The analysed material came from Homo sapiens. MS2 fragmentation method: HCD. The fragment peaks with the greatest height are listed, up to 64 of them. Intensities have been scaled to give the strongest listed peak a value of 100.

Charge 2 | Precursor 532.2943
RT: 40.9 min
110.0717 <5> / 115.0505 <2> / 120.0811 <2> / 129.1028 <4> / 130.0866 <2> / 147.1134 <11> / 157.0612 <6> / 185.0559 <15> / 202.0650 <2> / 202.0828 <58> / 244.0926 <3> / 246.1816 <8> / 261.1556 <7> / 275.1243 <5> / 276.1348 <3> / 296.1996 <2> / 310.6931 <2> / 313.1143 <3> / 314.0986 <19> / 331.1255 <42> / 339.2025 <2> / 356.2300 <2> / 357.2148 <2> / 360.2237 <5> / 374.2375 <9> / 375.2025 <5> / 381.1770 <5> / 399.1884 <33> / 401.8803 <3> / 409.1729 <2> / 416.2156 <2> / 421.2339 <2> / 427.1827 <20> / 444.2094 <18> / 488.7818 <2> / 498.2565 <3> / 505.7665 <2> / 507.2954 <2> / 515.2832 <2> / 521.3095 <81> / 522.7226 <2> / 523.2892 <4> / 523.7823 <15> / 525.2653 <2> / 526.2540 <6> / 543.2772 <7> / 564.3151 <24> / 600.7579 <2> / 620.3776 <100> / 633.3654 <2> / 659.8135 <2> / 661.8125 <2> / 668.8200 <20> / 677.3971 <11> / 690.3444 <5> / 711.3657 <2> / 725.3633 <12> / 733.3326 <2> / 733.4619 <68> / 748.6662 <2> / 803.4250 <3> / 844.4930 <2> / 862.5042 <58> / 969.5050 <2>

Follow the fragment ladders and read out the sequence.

Precursor m/z 532.2943 at 2+ works out to 1062.574 Da neutral mass.

y-ion series, C-terminus onward, starting at 19.018 (water plus a proton):
y1 147.1134: +128.0956 = K
y2 246.1816: +99.0682 = V
y3 374.2375: +128.0559 = Q
y4 521.3095: +147.0720 = F
y5 620.3776: +99.0681 = V
y6 733.4619: +113.0843 = L/I
y7 862.5042: +129.0423 = E
Delta (MH+ - last y): 201.08 = a mass that would fit N + S

Here is the b series, read from the N-terminus and starting from a proton (1.007):
b2 202.0828: +201.0755 = a mass that would fit N + S
b3 331.1255: +129.0427 = E
b4 444.2094: +113.0839 = L/I
b5 543.2772: +99.0678 = V
b6 690.3444: +147.0672 = F
MH+ - H2O - last b ion: 355.23 = residues left unassigned

Reading, N- to C-terminus: [201.0755 Da]ELVFQVK (unresolved stretches are given as masses). Read L as L or I.

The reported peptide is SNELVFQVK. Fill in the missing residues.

Gap 201.0755 -> SN (201.075)
Its calculated mass is 1062.571 Da, and the precursor gives 1062.574.

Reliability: very strong
Fragment assignments:
147.1134: y1 +K
246.1816: y2 +V
374.2375: y3 +Q
521.3095: y4 +F
261.1556: y4^2
620.3776: y5 +V
310.6931: y5^2
733.4619: y6 +L
862.5042: y7 +E
488.7818: y8^2 +N
202.0828: b2 +SN
331.1255: b3 +E
444.2094: b4 +L
543.2772: b5 +V
690.3444: b6 +F
129.1028: y1-H2O
130.0866: y1-NH3
356.2300: y3-H2O
357.2148: y3-NH3
844.4930: y7-H2O
185.0559: b2-NH3
313.1143: b3-H2O
314.0986: b3-NH3
427.1827: b4-NH3
525.2653: b5-H2O
526.2540: b5-NH3
416.2156: a4
515.2832: a5
523.2892: p-H2O^2
523.7823: p-NH3^2
244.0926: int(NE)
276.1348: int(FQ)
375.2025: int(VFQ)
120.0811: immonium F